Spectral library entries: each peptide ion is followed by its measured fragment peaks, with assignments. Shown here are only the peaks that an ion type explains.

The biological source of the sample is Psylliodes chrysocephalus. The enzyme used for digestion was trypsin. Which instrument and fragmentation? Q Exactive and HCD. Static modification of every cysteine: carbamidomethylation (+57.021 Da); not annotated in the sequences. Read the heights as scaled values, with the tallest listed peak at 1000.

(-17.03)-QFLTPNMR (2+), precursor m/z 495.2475
731.388,24 "y6"
618.303,161 "y5"
517.255,1000 "y4"
500.228,59 "y4-NH3"
486.241,59 "precursor-H2O++"
473.239,169 "b4"
455.226,19 "b4-H2O"
420.203,67 "y3"
372.191,108 "b3"
357.190,46 "y6-H2O++"
344.196,40 "a3"
343.143,21 "int(PNM)"
309.654,56 "y5++"
306.159,27 "y2"
259.132,172 "y4++"
259.107,19 "b2"
231.113,96 "a2"
215.139,161 "int(LT)"
212.103,32 "int(PN)"
199.107,28 "int(TP)"
197.128,33 "int(LT-H2O)"
187.144,84 "int(LT-CO)"
175.119,80 "y1"
171.113,25 "int(TP-CO)"
120.081,194 "immonium F"
104.053,44 "immonium M"
101.071,32 "immonium Q"
86.097,901 "immonium L/I"
84.045,40 "a1"
74.061,47 "immonium T"
70.066,127 "immonium P"
Confidence: confident, 99%

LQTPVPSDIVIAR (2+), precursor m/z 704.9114
1167.672,356 "y11"
1066.625,1000 "y10"
969.573,99 "y9"
870.505,868 "y8"
773.457,53 "y7"
584.340,132 "y11++"
575.335,249 "y11-H2O++"
571.393,99 "y5"
521.310,51 "b5-H2O"
435.756,266 "y8++"
343.197,313 "b3"
326.171,71 "b3-NH3"
298.176,113 "int(TPV)"
280.166,92 "int(TPV-H2O)"
242.150,822 "b2"
230.113,60 "int(QT)"
225.123,191 "b2-NH3"
199.107,84 "int(TP)"
197.128,133 "int(PV)"
175.119,48 "y1"
169.133,170 "int(PV-CO)"
101.071,50 "immonium Q"
Confidence: confident, 99%